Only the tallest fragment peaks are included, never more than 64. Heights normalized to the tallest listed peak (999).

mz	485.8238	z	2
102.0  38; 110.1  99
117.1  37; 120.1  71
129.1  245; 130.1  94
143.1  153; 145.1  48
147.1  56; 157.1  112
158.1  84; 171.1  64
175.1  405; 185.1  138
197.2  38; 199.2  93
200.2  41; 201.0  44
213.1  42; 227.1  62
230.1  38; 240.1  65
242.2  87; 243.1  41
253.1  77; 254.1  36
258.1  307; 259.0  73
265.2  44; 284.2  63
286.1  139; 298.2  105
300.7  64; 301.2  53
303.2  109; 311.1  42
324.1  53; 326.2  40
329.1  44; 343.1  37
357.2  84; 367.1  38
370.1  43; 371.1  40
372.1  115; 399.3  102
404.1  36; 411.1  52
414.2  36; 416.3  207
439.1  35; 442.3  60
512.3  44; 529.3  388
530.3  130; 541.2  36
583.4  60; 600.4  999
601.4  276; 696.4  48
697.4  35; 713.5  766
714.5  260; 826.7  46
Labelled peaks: 175.1 -> y1 +R; 303.2 -> y2 +K; 416.3 -> y3 +L; 529.3 -> y4 +L; 265.2 -> y4^2; 600.4 -> y5 +A; 300.7 -> y5^2; 713.5 -> y6 +L; 357.2 -> y6^2; 826.7 -> y7 +I; 145.1 -> b2 +SG; 258.1 -> b3 +I; 442.3 -> b5 +LA; 157.1 -> y1-H2O; 286.1 -> y2-NH3; 399.3 -> y3-NH3; 512.3 -> y4-NH3; 583.4 -> y5-NH3; 696.4 -> y6-NH3; 240.1 -> b3-H2O; 117.1 -> a2; 230.1 -> a3; 530.3 -> y4 isotope; 601.4 -> y5 isotope; 714.5 -> y6 isotope
Candidate: SGILALLKR
Chance of being right: 99%
Modifications: none
Formula: C44H83N13O11
Theoretical neutral mass: 969.6335 Da
Intensity explained: 65%
Cleavages seen: 7 of 8
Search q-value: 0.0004
Measured neutral mass: 969.633 Da

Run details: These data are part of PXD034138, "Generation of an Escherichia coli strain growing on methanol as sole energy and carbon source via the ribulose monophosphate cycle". Sample species: Escherichia coli. The sample: material: cells. Digestion of the proteins employed trypsin. Acquired on Orbitrap Fusion Lumos. Expect fragment mass errors of up to 0.5 m/z.